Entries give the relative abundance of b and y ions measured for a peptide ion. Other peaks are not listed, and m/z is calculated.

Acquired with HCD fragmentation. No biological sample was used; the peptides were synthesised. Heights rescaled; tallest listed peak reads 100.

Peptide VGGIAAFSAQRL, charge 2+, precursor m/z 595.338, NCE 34
157.097=12 b2
214.119=43 b3
288.203=4 y2
327.203=7 b4
361.203=1 y6++
398.240=4 b5
416.262=6 y3
469.277=2 b6
487.299=11 y4
574.331=36 y5
703.377=1 b8
721.399=57 y6
792.436=67 y7
863.473=100 y8
976.557=3 y9
1033.579=7 y10
1090.600=15 y11

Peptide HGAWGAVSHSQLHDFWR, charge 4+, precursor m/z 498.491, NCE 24
409.200=17 y9+++
438.211=33 y10+++
456.890=17 b13+++
471.234=17 y11+++
495.232=33 b14+++
508.267=17 y3
509.226=33 b5
544.767=33 y8++
580.263=83 b6
613.297=50 y9++
616.302=17 b12++
618.633=33 y16+++
623.294=33 y4
656.813=100 y10++
679.331=17 b7
706.347=17 y11++

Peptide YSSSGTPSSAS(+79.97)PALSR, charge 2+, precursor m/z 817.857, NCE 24
175.119=3 y1
251.103=4 b2
262.151=10 y2
338.135=2 b3
375.235=4 y3
425.167=3 b4
526.742=14 y10++
543.325=19 y5
577.266=4 y11++
583.236=15 b6
649.293=2 y13++
692.809=18 y14++
710.323=9 y6
736.325=6 y15++
781.360=4 y7
868.392=6 y8
1052.477=100 y10
1153.525=5 y11
1210.546=11 y12
1297.578=4 y13
1384.610=3 y14